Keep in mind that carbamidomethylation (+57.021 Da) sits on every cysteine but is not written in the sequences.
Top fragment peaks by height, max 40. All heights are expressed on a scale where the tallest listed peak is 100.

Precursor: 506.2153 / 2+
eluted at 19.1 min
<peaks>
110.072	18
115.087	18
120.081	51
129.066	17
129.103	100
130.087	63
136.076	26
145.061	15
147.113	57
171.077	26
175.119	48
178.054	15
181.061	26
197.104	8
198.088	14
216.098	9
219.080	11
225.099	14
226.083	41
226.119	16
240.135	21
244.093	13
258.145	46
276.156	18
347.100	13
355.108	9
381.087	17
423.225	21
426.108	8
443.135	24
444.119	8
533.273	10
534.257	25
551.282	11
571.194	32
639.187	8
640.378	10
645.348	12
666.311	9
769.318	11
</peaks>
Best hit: QSEEDEFK
Estimated confidence: 80%
Alternatives: QSEEDFEK [5%]
These differ by one swap of neighbours.
Observed mass: 1010.416 Da
Annotation for the leading candidate: 120.08: Imm-F, 129.10: y1-18, 130.09: y1-17, 147.11: y1, 198.09: b2-18, 216.10: b2, 423.23: y3, 571.19: b5-18

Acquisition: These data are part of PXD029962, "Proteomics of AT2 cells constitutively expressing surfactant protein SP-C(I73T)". The origin of the sample is Mus musculus. Proteins were cut into peptides with trypsin. Instrument used: Q Exactive HF. Fragmentation used: HCD.